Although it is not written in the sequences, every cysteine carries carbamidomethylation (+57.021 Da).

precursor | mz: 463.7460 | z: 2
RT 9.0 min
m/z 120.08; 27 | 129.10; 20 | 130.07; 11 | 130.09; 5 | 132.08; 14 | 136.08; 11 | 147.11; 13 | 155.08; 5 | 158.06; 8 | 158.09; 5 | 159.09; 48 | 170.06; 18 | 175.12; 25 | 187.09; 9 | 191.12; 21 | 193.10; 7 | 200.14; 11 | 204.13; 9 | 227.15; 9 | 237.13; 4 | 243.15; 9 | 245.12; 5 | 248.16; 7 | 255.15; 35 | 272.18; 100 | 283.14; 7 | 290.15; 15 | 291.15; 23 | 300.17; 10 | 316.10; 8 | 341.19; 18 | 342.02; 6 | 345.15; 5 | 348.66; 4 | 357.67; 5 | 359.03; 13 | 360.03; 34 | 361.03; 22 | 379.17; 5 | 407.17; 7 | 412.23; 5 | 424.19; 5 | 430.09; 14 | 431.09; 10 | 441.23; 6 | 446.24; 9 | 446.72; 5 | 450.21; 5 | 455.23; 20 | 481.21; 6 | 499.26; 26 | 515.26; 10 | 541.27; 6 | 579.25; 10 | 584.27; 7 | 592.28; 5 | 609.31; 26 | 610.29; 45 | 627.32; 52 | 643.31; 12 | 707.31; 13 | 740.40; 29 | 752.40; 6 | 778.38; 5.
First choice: WIQSAHGK
How sure: 99%
Close rivals: none found
PTMs: none
Error: +0.5 ppm
Matched intensity: 46%
Bond coverage: 7 of 7
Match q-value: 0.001
Neutral mass: 925.477 Da
Labelled peaks:
129.10  y1-H2O
130.09  y1-NH3
147.11  y1
159.09  imm. W
204.13  y2
272.18  a2
300.17  b2
341.19  y3
412.23  y4
424.19  internal QSAH
455.23  prec-NH3^2
499.26  y5
515.26  b4
609.31  y6-H2O
610.29  y6-NH3
627.32  y6
740.40  y7

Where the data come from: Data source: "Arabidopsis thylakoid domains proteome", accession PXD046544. Species: Arabidopsis thaliana. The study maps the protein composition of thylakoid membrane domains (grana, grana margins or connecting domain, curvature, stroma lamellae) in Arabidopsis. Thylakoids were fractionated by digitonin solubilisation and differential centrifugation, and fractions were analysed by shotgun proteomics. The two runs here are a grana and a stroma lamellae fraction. Sample conditions: strain: Col-0; genotype: wild type; material: thylakoid stroma lamellae fraction. Proteolytic enzyme: trypsin. Tandem mass spectra were obtained on Q Exactive by means of HCD fragmentation.